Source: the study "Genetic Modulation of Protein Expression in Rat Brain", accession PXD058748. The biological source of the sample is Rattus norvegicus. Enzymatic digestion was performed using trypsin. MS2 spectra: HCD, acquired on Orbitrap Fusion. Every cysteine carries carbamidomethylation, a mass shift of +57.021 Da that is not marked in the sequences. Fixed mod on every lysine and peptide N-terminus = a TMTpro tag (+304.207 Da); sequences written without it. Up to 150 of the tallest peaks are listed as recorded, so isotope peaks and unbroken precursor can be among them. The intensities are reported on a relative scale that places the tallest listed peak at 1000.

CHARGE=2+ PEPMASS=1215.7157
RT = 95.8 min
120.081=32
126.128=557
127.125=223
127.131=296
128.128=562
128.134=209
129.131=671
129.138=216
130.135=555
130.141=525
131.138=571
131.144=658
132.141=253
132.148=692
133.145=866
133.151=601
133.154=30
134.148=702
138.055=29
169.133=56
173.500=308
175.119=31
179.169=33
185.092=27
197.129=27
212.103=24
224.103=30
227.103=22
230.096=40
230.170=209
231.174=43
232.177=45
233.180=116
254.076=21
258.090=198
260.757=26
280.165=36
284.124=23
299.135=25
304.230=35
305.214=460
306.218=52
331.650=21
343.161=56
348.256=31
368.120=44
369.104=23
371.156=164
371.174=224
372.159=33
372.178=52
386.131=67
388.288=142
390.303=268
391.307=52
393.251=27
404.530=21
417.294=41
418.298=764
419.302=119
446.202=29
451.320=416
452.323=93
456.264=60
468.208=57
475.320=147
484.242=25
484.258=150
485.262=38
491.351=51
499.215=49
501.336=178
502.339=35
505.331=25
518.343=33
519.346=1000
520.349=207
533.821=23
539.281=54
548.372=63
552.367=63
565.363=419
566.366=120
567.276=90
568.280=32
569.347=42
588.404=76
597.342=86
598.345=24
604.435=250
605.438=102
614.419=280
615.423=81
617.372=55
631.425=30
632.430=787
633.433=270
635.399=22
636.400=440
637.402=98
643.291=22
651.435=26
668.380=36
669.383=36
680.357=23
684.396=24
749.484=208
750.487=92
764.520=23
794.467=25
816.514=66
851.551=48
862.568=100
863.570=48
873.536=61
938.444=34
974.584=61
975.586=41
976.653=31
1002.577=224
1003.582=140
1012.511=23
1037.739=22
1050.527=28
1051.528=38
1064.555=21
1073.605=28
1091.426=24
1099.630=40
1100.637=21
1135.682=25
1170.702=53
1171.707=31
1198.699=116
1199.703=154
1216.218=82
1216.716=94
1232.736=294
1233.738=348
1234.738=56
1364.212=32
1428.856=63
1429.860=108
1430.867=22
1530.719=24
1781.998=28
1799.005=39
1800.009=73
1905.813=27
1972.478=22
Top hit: LTLPSGEPVPCLLLANK, probability 0.99
Mods: only the fixed ones; Formula: C98[13C]14H190N22[15N]4O30S; Calculated mass: 2429.4213 Da; Precursor mass error: -1.8 ppm; Explained intensity: 86%; Backbone bonds with an ion: 14 of 16; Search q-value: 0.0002
Annotated peaks:
451.320 y1
565.363 y2
636.400 y3
749.484 y4
862.568 y5
1135.682 y7
1232.736 y8
1428.856 y10
1799.005 y14
418.298 b1
519.346 b2
632.430 b3
816.514 b5
873.536 b6
1002.577 b7
1099.630 b8
1198.699 b9
501.336 b2-H2O
614.419 b3-H2O
390.303 a1
491.351 a2
604.435 a3
974.584 a7
1170.702 a9
169.133 PV-CO internal
185.092 PS internal
197.129 PV internal
227.103 EP internal
230.096 PC-CO internal
258.090 PC internal
284.124 GEP internal
371.156 PSGE internal
371.174 PCL internal
468.208 PSGEP internal
484.258 PCLL internal
567.276 PSGEPV internal
597.342 PCLLL internal
668.380 PCLLLA internal
305.214 cleaved tag
126.128 reporter ion
127.125 reporter ion
127.131 reporter ion
128.128 reporter ion
128.134 reporter ion
129.131 reporter ion
129.138 reporter ion
130.135 reporter ion
130.141 reporter ion
131.138 reporter ion
131.144 reporter ion
132.141 reporter ion
132.148 reporter ion
133.145 reporter ion
133.151 reporter ion
133.154 reporter ion
134.148 reporter ion
306.218 cleaved tag isotope
372.159 PSGE internal isotope
372.178 PCL internal isotope
391.307 a1 isotope
419.302 b1 isotope
452.323 y1 isotope
485.262 PCLL internal isotope
502.339 b2-H2O isotope
520.349 b2 isotope
566.366 y2 isotope
568.280 PSGEPV internal isotope
598.345 PCLLL internal isotope
605.438 a3 isotope
615.423 b3-H2O isotope
633.433 b3 isotope
637.402 y3 isotope
750.487 y4 isotope
863.570 y5 isotope
975.586 a7 isotope
1003.582 b7 isotope
1100.637 b8 isotope
1171.707 a9 isotope
1199.703 b9 isotope
1233.738 y8 isotope
1234.738 y8 2nd isotope
1429.860 y10 isotope
1430.867 y10 2nd isotope
1800.009 y14 isotope